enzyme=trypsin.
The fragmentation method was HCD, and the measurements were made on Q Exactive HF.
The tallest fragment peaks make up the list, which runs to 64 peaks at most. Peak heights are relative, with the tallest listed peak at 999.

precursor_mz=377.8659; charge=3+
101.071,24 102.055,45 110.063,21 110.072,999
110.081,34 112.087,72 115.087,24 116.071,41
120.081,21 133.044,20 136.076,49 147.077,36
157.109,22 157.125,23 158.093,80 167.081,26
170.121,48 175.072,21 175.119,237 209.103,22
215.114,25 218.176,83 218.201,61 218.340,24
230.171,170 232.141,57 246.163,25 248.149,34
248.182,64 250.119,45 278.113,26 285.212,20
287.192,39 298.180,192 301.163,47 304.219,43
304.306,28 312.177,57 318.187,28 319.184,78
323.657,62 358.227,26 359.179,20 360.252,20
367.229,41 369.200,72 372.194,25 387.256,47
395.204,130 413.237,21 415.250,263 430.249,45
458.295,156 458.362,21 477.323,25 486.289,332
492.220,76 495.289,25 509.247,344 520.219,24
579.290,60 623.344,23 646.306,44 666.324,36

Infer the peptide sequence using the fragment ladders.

The precursor at m/z 377.8659 with charge 3+ has a neutral mass of 1130.576 Da.

y ions read from the C-terminal end; the starting point is water plus a proton (19.018):
y1 175.119: +156.101 = R
y2 232.141: +57.022 = G
y3 395.204: +163.063 = Y
y4 509.247: +114.043 = N
y5 646.306: +137.059 = H
From: last y ion; to: whole peptide (MH+); difference: 485.28 = a gap consistent with Q + Q, after taking off the terminal +229.16

b series | from N-terminus | start H+ (1.007):
b1 287.192: +286.185 = G with the terminal +229.16
b2 415.250: +128.058 = Q
b3 486.289: +71.039 = A
b4 623.344: +137.055 = H

This spectrum was matched to (tmt)-GQAHNYGR, which has a computed mass of 1130.578 Da.

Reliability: high, 99%
Ion assignments: 110.072 is immonium H, 509.247 is y4, 486.289 is b3, 415.250 is b2, 175.119 is y1, 230.171 is tag ion, 458.295 is a3, 395.204 is y3, 158.093 is y1-NH3, 492.220 is y4-NH3, 112.087 is immonium R-NH3, 369.200 is b5 2+, 323.657 is y5 2+, 312.177 is b4 2+, 232.141 is y2, 136.076 is immonium Y, 387.256 is a2, 250.119 is int. NY-CO, 646.306 is y5, 287.192 is b1, 278.113 is int. NY, 215.114 is y2-NH3, 372.194 is precursor-NH3 3+, 101.071 is immonium Q, 623.344 is b4, 209.103 is int. AH, 157.109 is y1-H2O, 359.179 is y6 2+